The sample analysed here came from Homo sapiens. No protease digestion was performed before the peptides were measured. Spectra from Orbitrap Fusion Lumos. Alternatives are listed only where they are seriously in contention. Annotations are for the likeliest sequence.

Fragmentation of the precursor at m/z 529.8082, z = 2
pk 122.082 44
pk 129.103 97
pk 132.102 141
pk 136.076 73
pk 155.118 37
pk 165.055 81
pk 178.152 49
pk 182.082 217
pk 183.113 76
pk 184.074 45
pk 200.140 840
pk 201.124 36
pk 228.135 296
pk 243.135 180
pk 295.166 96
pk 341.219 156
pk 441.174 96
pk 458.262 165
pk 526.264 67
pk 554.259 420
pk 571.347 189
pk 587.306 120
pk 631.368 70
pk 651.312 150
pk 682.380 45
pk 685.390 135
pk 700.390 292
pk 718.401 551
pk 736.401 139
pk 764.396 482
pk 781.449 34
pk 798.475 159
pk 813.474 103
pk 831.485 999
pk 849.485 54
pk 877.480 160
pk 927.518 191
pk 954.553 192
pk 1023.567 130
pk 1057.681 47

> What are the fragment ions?
132.102 is y1 +L | 631.368 is y5 | 718.401 is y6 +S | 831.485 is y7 +L | 228.135 is b2 +NL | 341.219 is b3 +L | 685.390 is b6 +SKE | 798.475 is b7 +I | 927.518 is b8 +E | 243.135 is y2-H2O | 700.390 is y6-H2O | 813.474 is y7-H2O | 781.449 is b7-NH3 | 200.140 is a2 | 183.113 is internal LS-H2O | 201.124 is internal LS | 458.262 is internal LSKE

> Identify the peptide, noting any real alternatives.
NLLSKEIEL
Assignment confidence: 99%

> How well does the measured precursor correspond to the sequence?
The m/z calculates to 529.8082, so the error is -0.1 ppm.

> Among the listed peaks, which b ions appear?
b2, b3, b6, b7 and b8.